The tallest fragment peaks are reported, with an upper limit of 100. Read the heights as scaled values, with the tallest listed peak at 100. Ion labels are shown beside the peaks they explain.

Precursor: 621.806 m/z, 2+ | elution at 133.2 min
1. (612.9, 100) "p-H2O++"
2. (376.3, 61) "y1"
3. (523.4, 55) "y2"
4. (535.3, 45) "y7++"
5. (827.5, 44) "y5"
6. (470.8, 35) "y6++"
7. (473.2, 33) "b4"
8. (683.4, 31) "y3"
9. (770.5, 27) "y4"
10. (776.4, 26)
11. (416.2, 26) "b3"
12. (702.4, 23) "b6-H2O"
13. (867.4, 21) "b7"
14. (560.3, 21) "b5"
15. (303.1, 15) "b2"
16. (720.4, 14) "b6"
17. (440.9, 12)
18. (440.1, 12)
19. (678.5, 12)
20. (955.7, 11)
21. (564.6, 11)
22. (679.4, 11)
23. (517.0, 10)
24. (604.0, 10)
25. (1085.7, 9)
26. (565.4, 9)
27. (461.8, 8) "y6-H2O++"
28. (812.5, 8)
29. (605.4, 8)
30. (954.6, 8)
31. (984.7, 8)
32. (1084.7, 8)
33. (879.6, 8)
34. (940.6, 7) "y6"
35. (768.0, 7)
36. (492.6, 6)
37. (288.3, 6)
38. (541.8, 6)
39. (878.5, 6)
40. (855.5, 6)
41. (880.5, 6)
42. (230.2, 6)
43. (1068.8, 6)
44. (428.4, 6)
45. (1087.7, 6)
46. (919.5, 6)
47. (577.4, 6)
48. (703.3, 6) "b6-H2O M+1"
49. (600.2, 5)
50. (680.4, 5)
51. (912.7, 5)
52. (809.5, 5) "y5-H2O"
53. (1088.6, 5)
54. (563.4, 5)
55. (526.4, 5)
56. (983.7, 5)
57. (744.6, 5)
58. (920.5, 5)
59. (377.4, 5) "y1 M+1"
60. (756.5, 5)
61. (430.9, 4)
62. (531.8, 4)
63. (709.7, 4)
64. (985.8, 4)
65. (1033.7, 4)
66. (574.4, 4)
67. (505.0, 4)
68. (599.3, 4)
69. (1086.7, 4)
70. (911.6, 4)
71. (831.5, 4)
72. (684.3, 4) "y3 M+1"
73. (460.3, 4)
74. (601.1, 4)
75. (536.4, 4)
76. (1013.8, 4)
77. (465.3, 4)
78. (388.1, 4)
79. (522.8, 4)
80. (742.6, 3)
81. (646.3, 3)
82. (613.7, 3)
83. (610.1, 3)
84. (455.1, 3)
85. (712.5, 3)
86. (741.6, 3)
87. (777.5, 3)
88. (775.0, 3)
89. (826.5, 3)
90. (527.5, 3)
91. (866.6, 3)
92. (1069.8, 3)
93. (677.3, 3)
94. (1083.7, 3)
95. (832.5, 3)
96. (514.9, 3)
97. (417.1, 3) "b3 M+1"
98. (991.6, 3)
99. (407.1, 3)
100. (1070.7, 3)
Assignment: [Acetyl]-MELGSC[Carbamidomethyl]FK[TMT6plex] (0.99)
Modified residues: acetylation on the N-terminus, carbamidomethylation on C6 and a TMT 6/10/11-plex tag on K8
Chemical formula: C51[13C]4H88N11[15N]O16S2
Calculated monoisotopic mass: 1241.5987 Da
Explained intensity: 57%
Bonds covered: 7 of 7
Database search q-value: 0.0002
Observed mass: 1241.597 Da
Order not shown by the fragments: none

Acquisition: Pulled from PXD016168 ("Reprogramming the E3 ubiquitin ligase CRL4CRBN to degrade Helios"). organism=Homo sapiens. Peptides were produced with trypsin as the protease. Fragmentation was carried out by CID, with Orbitrap Fusion Lumos as the instrument. The fragment scans are low resolution (about ±0.5 m/z).